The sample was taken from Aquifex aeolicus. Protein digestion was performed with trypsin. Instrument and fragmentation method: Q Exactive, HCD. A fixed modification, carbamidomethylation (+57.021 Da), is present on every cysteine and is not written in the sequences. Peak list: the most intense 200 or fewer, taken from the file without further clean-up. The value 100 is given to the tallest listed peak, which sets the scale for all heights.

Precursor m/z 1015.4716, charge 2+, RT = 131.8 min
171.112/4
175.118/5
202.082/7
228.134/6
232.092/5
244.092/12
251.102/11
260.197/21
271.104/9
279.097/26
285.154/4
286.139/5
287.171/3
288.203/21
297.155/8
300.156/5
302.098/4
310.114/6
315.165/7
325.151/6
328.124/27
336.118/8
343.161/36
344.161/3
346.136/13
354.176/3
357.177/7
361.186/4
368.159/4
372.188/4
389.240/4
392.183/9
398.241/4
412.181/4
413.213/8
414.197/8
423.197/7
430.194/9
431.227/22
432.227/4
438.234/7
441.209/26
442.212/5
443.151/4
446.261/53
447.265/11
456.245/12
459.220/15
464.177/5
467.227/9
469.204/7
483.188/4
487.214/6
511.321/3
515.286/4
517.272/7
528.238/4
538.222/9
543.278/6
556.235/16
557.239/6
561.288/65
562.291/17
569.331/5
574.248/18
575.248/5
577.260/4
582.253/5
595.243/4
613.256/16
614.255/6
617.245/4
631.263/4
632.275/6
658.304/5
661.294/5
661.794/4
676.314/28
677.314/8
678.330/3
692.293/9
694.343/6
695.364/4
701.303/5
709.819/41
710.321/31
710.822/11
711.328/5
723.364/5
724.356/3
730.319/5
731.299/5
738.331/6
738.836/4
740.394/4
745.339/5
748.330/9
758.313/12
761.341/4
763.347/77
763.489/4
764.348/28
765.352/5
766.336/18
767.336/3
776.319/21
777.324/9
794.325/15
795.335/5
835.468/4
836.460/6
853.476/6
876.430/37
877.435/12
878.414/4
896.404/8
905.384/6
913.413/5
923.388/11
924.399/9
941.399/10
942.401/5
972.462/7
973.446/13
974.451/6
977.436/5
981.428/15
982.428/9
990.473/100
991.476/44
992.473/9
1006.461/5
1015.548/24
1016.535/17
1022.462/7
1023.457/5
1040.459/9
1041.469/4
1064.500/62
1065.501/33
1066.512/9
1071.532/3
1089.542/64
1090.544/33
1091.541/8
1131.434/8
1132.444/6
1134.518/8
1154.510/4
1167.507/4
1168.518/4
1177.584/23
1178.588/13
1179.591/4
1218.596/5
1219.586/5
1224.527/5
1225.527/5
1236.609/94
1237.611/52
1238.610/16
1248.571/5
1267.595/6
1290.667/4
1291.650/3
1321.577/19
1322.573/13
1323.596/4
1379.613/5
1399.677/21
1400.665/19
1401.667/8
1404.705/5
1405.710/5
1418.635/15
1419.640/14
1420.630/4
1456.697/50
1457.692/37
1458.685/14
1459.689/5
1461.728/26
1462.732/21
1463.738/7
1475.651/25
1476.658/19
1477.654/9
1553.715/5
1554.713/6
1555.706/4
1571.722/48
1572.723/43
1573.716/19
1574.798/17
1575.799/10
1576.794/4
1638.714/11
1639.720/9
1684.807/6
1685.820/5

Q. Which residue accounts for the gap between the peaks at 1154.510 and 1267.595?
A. Gap of 113.085 observed, consistent with residue mass 113.084 for leucine or isoleucine (L/I).

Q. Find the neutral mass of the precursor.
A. Using (m/z − 1.00728) × 2, the mass is 2028.929 Da.

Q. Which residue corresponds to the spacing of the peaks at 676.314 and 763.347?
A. Subtraction gives 87.033, which matches the residue mass of serine (S) (87.032).

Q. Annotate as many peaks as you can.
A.
  260.197 y2 +LK
  389.240 y3 +E
  446.261 y4 +G
  561.288 y5 +N(+0.98)
  676.314 y6 +D
  763.347 y7 +S
  876.430 y8 +L
  990.473 y9 +N
  1089.542 y10 +V
  1236.609 y11 +F
  1399.677 y12 +Y
  1456.697 y13 +G
  1571.722 y14 +D
  1684.807 y15 +L
  232.092 b3 +SGS
  346.136 b5 +GG
  459.220 b6 +L
  574.248 b7 +D
  631.263 b8 +G
  794.325 b9 +Y
  941.399 b10 +F
  1040.459 b11 +V
  1154.510 b12 +N
  1267.595 b13 +L
  543.278 y5-H2O
  658.304 y6-H2O
  745.339 y7-H2O
  972.462 y9-H2O
  973.446 y9-NH3
  1071.532 y10-H2O
  1218.596 y11-H2O
  1553.715 y14-H2O
  271.104 b4-H2O
  328.124 b5-H2O
  441.209 b6-H2O
  556.235 b7-H2O
  613.256 b8-H2O
  776.319 b9-H2O
  923.388 b10-H2O
  1022.462 b11-H2O
  431.227 a6
  766.336 a9
  1006.461 parent-H2O²⁺
  171.112 internal GL
  202.082 internal GSG
  228.134 internal NL
  286.139 internal GLD
  297.155 internal NLS-H2O
  300.156 internal GEL
  302.098 internal N(+0.98)GE
  315.165 internal NLS
  336.118 internal DGY
  343.161 internal GGLD
  361.186 internal FVN
  368.159 internal GYF
  430.194 internal NLSD
  467.227 internal GYFV
  483.188 internal DGYF
  344.161 internal GGLD iso1
  432.227 a6 iso1
  442.212 b6-H2O iso1
  447.265 y4 iso1
  557.239 b7-H2O iso1
  562.291 y5 iso1
  575.248 b7 iso1
  614.255 b8-H2O iso1
  677.314 y6 iso1
  764.348 y7 iso1
  765.352 y7 iso2
  767.336 a9 iso1
  777.324 b9-H2O iso1
  877.435 y8 iso1
  924.399 b10-H2O iso1
  942.401 b10 iso1
  974.451 y9-NH3 iso1
  991.476 y9 iso1
  992.473 y9 iso2
  1023.457 b11-H2O iso1
  1041.469 b11 iso1
  1090.544 y10 iso1
  1091.541 y10 iso2
  1237.611 y11 iso1
  1238.610 y11 iso2
  1457.692 y13 iso1
  1458.685 y13 iso2
  1459.689 y13 iso3
  1554.713 y14-H2O iso1
  1555.706 y14-H2O iso2
  1572.723 y14 iso1
  1573.716 y14 iso2
  1685.820 y15 iso1

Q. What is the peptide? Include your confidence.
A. SGSGGLDGYFVNLSDN(+0.98)GELK
Confidence: 0.99
Alternatives: nothing close